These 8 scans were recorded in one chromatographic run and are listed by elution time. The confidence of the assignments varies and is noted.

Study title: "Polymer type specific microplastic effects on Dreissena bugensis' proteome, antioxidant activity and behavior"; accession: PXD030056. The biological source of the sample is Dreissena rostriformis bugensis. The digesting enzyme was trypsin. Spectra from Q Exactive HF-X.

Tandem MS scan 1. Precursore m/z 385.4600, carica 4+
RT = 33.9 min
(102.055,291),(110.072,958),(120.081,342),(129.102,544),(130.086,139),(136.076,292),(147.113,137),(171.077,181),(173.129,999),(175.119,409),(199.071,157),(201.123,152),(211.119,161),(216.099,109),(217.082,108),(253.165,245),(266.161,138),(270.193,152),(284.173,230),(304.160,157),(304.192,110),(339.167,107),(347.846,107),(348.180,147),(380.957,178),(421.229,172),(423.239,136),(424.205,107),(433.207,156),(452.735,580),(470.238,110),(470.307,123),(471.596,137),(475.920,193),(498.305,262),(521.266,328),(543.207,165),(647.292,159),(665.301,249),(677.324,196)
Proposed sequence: IRVEHARPFEER [0.99]
Elemental formula: C67H107N23O19
Calculated monoisotopic mass: 1537.8114 Da
Cleavages seen: 8 of 11
Protein: RRM domain-containing protein (DPMN_032866, A0A9D4M7G0)
Peak identities:
- E immonium, 102.06
- H immonium, 110.07
- F immonium, 120.08
- y1, 175.12
- b2-NH3, 253.17
- b2, 270.19
- y2, 304.16
- y5(2+), 339.17
- y8(3+), 347.85
- precursor-H2O(4+), 380.96
- b7-NH3(2+), 423.24
- y3, 433.21
- y7(2+), 452.74
- a4, 470.31
- y11(3+), 475.92
- b4, 498.31
- y8(2+), 521.27
- y5, 677.32

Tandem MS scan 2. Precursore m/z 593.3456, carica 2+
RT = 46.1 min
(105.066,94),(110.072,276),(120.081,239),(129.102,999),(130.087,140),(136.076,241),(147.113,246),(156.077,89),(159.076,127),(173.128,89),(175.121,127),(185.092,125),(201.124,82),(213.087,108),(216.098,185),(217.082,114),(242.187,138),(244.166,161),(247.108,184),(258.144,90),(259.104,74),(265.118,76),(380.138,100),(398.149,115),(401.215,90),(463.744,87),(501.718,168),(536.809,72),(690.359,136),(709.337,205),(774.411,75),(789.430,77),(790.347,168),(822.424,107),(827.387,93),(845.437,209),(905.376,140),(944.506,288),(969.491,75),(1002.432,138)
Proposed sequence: LKVANAELAEK [0.99]
Elemental formula: C52H92N14O17
Calculated monoisotopic mass: 1184.6765 Da
Cleavages seen: 4 of 10
Protein: Paramyosin (DPMN_112278, A0A9D4QQI0)
Peak identities:
- y1-H2O, 129.10
- y1-NH3, 130.09
- y1, 147.11
- b2, 242.19
- y2-H2O, 258.14
- y10(2+), 536.81
- y8, 845.44
- y9, 944.51

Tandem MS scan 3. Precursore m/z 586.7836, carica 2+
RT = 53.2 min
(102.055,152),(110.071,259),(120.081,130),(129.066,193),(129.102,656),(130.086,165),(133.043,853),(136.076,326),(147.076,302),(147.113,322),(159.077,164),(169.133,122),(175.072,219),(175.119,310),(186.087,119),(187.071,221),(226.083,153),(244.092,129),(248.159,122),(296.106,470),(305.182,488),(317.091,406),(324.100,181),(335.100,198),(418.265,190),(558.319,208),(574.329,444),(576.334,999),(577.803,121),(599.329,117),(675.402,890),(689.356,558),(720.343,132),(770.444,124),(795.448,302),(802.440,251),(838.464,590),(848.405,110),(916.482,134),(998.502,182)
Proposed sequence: SSC[Carbamidomethyl]YVGTIGTK [0.99]
Elemental formula: C49H81N13O18S
Calculated monoisotopic mass: 1171.5543 Da
Cleavages seen: 8 of 10
Protein: Poly [ADP-ribose] polymerase (DPMN_005430, A0A9D4RUI0)
Peak identities:
- y1-H2O, 129.10
- y1-NH3, 130.09
- C(cam) immonium, 133.04
- Y immonium, 136.08
- a2, 147.08
- y1, 147.11
- int. GT, 159.08
- b2, 175.07
- y2, 248.16
- int. C[Carbamidomethyl]Y-CO, 296.11
- y3, 305.18
- b3-H2O, 317.09
- int. C[Carbamidomethyl]Y, 324.10
- b3, 335.10
- y4, 418.27
- y6-H2O, 558.32
- y6, 576.33
- y7, 675.40
- y8, 838.46
- y9, 998.50
Further peaks fit a co-eluting peptide: ADANLDGQITR/2 at m/z 587.29, with y1 175.12, b2 187.07, y5 574.33, y6 689.36, y7 802.44, y8 916.48

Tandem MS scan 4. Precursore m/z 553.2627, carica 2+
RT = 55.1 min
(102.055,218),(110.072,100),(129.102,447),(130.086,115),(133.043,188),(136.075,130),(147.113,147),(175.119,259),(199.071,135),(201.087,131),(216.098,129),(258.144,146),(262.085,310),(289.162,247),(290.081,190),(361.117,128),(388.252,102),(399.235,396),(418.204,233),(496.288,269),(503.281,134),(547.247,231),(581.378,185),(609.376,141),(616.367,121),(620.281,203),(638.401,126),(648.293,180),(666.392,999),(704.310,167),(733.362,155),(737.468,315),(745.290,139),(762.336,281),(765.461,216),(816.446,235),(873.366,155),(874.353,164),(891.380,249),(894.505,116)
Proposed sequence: C[Carbamidomethyl]EAEIDLQK [0.99]
Elemental formula: C45H76N12O18S
Calculated monoisotopic mass: 1104.5121 Da
Cleavages seen: 6 of 8
Protein: Suppressor of G2 allele of SKP1 (DPMN_103865, A0A9D4H8V2)
Peak identities:
- E immonium, 102.06
- y1-H2O, 129.10
- y1-NH3, 130.09
- a1, 133.04
- y1, 147.11
- y2-NH3, 258.14
- a2, 262.09
- b2, 290.08
- b3, 361.12
- y3, 388.25
- y4, 503.28
- y5, 616.37
- y7, 816.45

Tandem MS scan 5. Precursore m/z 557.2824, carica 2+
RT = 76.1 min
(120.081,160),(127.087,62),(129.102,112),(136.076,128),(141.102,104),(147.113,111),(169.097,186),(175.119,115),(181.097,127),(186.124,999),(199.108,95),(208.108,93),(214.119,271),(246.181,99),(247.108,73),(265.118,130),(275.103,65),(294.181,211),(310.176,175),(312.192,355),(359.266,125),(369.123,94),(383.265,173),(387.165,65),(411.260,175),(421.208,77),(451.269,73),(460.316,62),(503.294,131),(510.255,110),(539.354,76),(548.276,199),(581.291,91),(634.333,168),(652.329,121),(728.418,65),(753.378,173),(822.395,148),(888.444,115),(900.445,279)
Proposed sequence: NVFTAAAEYK [0.99]
Elemental formula: C51H76N12O16
Calculated monoisotopic mass: 1112.5502 Da
Cleavages seen: 7 of 9
Protein: Transglutaminase-like domain-containing protein (DPMN_165243, A0A9D4EVQ6)
Peak identities:
- F immonium, 120.08
- y1-H2O, 129.10
- Y immonium, 136.08
- y1, 147.11
- a2, 186.12
- b2, 214.12
- y2, 310.18
- y3-H2O, 421.21
- y4, 510.26
- precursor-H2O(2+), 548.28
- y5, 581.29
- y6, 652.33
- y7, 753.38
- y8, 900.45

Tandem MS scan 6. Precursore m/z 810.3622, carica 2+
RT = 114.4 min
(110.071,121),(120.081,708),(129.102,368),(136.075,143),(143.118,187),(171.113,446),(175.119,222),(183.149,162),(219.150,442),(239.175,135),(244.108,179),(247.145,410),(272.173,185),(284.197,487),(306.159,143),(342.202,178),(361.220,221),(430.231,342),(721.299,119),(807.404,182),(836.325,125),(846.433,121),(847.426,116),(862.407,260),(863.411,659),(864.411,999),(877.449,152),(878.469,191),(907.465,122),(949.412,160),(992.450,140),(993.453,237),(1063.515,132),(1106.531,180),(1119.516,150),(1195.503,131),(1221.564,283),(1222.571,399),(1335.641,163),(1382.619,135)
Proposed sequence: GWEQGLLDMC[Carbamidomethyl]PGEK [0.90]
Elemental formula: C69H106N18O23S2
Calculated monoisotopic mass: 1618.7120 Da
Cleavages seen: 6 of 13
Protein: peptidylprolyl isomerase (DPMN_182444, A0A9D4DE77)
Peak identities:
- y1-H2O, 129.10
- b2, 244.11
- y4, 430.23
- y6, 721.30
- y7, 836.33
- y8, 949.41
- y10, 1119.52

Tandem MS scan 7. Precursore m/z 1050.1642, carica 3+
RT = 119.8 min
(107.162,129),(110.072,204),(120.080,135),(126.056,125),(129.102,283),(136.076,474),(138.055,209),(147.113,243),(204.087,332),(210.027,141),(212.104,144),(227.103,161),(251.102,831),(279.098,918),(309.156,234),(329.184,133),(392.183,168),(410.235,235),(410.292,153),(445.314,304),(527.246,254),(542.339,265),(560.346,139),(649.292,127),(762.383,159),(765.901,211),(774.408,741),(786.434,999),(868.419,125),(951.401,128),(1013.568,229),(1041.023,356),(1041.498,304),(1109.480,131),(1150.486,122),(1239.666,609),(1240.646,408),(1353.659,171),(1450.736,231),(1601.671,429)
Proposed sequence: DYLTDFSDHYSSLGPPNPENLPEDGKLK [0.90]
Elemental formula: C140H206N34O49
Calculated monoisotopic mass: 3147.4673 Da
Cleavages seen: 10 of 27
Protein: Pur-alpha (DPMN_006504, A0A9D4MUA2)
Peak identities:
- H immonium, 110.07
- F immonium, 120.08
- y1-H2O, 129.10
- Y immonium, 136.08
- y1, 147.11
- int. PN, 212.10
- int. PE, 227.10
- a2, 251.10
- b2, 279.10
- int. PPN, 309.16
- b3, 392.18
- y4, 445.31
- int. PEDGK, 527.25
- y5-H2O, 542.34
- y5, 560.35
- int. PPNPEN, 649.29
- y14-NH3(2+), 765.90
- y14(2+), 774.41
- y7, 786.43
- y9, 1013.57
- y11, 1239.67
- y13, 1450.74
- b14, 1601.67

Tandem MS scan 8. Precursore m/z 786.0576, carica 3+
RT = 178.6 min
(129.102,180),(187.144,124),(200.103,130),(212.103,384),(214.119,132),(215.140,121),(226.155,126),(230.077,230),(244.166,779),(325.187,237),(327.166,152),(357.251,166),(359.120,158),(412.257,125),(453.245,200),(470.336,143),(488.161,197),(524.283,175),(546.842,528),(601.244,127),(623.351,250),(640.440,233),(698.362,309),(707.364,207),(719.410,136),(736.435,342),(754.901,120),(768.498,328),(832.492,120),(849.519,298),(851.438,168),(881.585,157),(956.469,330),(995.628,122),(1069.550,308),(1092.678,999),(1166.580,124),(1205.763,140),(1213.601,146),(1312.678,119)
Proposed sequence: IC[Carbamidomethyl]DFGVSGQLIDSLANSFVGTR [0.60]
Peak identities:
- y8, 851.44
- y11, 1166.58
Further peaks fit a co-eluting peptide: NDEELNKLLSGVTIAQGGVLPNIQAVLLPK/4 at m/z 786.69, with b2 230.08, y2 244.17, y3 357.25, b3 359.12, y4 470.34, b4 488.16, b5 601.24, y6 640.44, y7 768.50, y8 881.59, b8 956.47, y9 995.63, b9 1069.55, y10 1092.68, y11 1205.76, b11 1213.60, b12 1312.68